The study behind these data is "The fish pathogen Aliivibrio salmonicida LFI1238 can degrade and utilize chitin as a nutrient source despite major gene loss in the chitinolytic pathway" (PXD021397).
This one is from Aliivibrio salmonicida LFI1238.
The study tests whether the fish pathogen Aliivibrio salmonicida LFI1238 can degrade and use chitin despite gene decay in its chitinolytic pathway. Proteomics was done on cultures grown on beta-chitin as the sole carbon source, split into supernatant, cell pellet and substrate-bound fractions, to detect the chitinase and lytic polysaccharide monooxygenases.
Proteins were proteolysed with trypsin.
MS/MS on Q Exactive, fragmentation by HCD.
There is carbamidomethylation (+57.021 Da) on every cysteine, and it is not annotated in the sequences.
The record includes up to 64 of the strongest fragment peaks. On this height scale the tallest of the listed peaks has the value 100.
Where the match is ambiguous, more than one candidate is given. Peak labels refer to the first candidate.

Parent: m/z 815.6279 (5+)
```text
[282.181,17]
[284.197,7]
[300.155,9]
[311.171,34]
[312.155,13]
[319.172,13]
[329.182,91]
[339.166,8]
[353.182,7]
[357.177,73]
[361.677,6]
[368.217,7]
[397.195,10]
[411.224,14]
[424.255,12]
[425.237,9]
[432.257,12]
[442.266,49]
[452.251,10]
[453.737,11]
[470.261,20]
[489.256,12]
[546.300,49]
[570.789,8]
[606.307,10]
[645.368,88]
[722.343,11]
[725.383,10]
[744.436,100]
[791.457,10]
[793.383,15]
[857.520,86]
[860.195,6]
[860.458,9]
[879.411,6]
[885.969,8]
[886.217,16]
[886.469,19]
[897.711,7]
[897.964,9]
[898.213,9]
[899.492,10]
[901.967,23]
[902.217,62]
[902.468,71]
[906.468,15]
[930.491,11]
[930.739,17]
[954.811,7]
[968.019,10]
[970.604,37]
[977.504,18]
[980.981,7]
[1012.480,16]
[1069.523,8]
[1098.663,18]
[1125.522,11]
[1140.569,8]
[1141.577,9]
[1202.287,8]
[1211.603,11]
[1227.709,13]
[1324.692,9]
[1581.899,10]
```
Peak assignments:
319.172 → y3
432.257 → y4
546.300 → y5
645.368 → y6
744.436 → y7
857.520 → y8
970.604 → y9
1098.663 → y10
1227.709 → y11
1581.899 → y14
791.457 → y14++
899.492 → y16++
968.019 → y17++
1202.287 → y33+++
357.177 → b4
470.261 → b5
339.166 → b4-H2O
452.251 → b5-H2O
329.182 → a4
442.266 → a5
282.181 → IPA internal
284.197 → GII internal
300.155 → EGI internal
411.224 → PALE internal
725.383 → PEKEQL internal
Candidates, best first:
  GEGIIPALESSHALAYALQM[Oxidation]AHSEPEKEQLLVVNLSGR (confidence 90%)
Modified residues: oxidation on M20; Elemental formula: C178H289N49O58S; Monoisotopic mass: 4073.0892 Da; Precursor mass error: +3.4 ppm; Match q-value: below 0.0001; Organism: Aliivibrio salmonicida; Neutral mass: 4073.103 Da; Residues the ladder does not order: G1-I4, P6-A21, S23-E24, P25-K27, S36-R38